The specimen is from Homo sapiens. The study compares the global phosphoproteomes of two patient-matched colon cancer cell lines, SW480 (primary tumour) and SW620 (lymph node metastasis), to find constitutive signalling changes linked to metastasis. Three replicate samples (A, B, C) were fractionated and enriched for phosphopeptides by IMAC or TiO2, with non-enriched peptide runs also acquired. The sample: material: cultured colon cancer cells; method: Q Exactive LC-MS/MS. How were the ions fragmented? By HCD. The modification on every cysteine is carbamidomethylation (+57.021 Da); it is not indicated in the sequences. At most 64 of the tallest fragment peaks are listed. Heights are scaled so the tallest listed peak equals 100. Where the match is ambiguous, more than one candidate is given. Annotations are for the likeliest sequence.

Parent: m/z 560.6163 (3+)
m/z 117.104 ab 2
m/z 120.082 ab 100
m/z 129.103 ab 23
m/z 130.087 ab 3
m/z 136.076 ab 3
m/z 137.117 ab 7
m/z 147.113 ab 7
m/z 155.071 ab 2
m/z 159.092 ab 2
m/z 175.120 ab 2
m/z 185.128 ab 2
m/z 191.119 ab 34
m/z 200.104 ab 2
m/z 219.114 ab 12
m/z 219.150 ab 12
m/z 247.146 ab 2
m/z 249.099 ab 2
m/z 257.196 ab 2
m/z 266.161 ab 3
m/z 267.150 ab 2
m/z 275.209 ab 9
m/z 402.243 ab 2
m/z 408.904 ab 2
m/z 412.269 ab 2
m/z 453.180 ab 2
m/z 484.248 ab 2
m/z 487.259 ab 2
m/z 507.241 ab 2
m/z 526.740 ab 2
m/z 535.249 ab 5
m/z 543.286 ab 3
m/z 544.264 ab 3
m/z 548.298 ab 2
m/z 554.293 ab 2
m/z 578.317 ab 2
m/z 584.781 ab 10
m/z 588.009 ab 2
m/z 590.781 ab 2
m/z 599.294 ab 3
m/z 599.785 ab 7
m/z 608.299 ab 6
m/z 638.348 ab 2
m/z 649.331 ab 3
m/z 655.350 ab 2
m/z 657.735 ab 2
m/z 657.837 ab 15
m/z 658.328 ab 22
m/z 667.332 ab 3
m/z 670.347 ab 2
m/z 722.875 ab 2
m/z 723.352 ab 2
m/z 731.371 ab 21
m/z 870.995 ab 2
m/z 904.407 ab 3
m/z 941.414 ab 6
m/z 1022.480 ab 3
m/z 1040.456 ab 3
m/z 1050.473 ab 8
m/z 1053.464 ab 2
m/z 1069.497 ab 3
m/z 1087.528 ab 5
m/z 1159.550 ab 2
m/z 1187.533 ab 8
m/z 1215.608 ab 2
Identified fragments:
147.113	y1 +K
275.209	y2 +K
412.269	y3 +H
670.347	y5 +EE
1087.528	y8 +TCR
544.264	y8(2+)
1215.608	y9 +Q
608.299	y9(2+)
657.837	y10(2+) +V
731.371	y11(2+) +F
219.114	b2 +AF
129.103	y1-H2O
130.087	y1-NH3
257.196	y2-H2O
599.294	y9-H2O(2+)
599.785	y9-NH3(2+)
649.331	y10-NH3(2+)
191.119	a2
219.150	FV-CO internal
247.146	FV internal
266.161	HK internal
120.082	imm(F)
Ranking: {"AFFVQTCREEHKK": 0.99}
Mods: only the fixed ones | Calculated mass: 1678.8250 Da | Intensity explained: 66%